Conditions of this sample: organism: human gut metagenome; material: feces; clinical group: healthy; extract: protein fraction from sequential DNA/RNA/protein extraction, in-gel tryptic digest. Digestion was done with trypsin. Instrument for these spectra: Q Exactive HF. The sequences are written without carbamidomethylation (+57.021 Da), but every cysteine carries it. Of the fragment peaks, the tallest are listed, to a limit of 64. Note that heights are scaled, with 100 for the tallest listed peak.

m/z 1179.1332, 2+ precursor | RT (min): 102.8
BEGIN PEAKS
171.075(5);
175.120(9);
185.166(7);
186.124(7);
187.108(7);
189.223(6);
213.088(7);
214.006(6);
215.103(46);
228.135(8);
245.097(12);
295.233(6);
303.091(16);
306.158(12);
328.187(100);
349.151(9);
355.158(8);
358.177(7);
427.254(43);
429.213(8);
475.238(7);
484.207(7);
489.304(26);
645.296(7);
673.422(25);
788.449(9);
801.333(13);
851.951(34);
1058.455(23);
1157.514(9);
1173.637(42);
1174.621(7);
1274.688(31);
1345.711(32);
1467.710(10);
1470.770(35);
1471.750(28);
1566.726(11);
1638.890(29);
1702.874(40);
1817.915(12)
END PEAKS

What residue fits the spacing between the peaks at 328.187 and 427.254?
The gap equals 99.067 and corresponds to valine (V), which has a residue mass of 99.068.

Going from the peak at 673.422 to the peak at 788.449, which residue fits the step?
Gap: 115.027 | Match: aspartate (D) | Residue mass: 115.027

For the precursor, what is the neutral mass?
Neutral mass: 2356.252 Da; formula: (m/z − 1.00728) × 2.

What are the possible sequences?
1) DVLVLDPM(ox)LATGGSAIDAITQIK (0.99)

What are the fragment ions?
489.304 is y4 | 673.422 is y6 | 788.449 is y7 | 1173.637 is y12 | 1274.688 is y13 | 1345.711 is y14 | 1702.874 is y17 | 851.951 is y17++ | 1817.915 is y18 | 215.103 is b2 | 328.187 is b3 | 427.254 is b4 | 1638.890 is y17-CH4SO | 187.108 is a2 | 213.088 is internal DP | 358.177 is internal PM(ox)L | 429.213 is internal PM(ox)LA

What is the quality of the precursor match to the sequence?
theoretical_mz=1179.1353; error=-1.7 ppm.

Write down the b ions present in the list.
b2, b3 and b4.

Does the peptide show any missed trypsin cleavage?
Missed cleavages: none.

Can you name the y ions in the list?
y4, y6, y7, y12, y13, y14, y17 and y18.